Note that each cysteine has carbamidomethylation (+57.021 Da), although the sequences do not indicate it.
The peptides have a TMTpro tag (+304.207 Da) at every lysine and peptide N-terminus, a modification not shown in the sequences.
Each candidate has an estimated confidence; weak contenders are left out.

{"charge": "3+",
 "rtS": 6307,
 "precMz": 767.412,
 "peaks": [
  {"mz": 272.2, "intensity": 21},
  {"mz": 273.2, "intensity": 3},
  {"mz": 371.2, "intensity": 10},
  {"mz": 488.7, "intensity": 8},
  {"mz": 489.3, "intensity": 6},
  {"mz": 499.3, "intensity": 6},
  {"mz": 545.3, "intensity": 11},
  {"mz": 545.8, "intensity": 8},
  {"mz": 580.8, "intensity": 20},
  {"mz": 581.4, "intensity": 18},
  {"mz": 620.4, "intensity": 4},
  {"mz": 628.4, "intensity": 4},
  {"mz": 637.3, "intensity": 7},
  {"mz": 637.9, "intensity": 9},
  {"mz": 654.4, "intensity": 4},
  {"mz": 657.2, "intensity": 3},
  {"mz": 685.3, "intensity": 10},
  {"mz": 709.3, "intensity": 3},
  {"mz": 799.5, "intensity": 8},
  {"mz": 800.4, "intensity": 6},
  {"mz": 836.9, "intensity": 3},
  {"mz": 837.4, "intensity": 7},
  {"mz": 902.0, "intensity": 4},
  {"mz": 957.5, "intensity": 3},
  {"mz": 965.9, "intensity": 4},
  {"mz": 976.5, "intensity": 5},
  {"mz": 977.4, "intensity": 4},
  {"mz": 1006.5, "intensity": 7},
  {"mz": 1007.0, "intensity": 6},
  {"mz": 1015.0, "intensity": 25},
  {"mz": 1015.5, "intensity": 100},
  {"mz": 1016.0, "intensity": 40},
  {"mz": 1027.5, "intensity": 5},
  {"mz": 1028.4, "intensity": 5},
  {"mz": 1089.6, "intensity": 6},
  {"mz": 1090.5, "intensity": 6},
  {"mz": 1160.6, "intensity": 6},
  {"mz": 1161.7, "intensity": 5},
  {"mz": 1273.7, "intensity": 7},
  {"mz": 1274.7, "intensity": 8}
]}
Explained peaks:
272.2	y_2
371.2	y_3
499.3	y_4
545.3	b_7++
580.8	b_8++
628.4	y_5
637.3	b_9++
685.3	y_6
799.5	y_7
836.9	b_13++
976.5	b_6
977.4	b_6 isotope
1015.5	b_16++
1027.5	y_9
1089.6	b_7
1090.5	b_7 isotope
1160.6	b_8
1161.7	b_8 isotope
1273.7	b_9
Best hit: ADWLDALALDLNGEQVPR
ID confidence: 0.99
Modifications: only the fixed ones
Molecular formula: C96[13C]7H163N25[15N]2O32
Cleavages seen: 10 of 17
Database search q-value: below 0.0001
Protein: Tetratricopeptide repeat protein (KY5_5618c, A0A291QGJ7)
Residues: 506-523
Species: Streptomyces formicae

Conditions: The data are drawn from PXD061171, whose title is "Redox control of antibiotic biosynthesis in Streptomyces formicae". Source species: Streptomyces formicae. Sample conditions: material: whole-cell biomass; medium: SFM agar; time: 5 days growth. The proteins had been digested by trypsin. The spectra come from Orbitrap Eclipse, and fragmentation was by CID. Expect fragment mass errors of up to 0.5 m/z.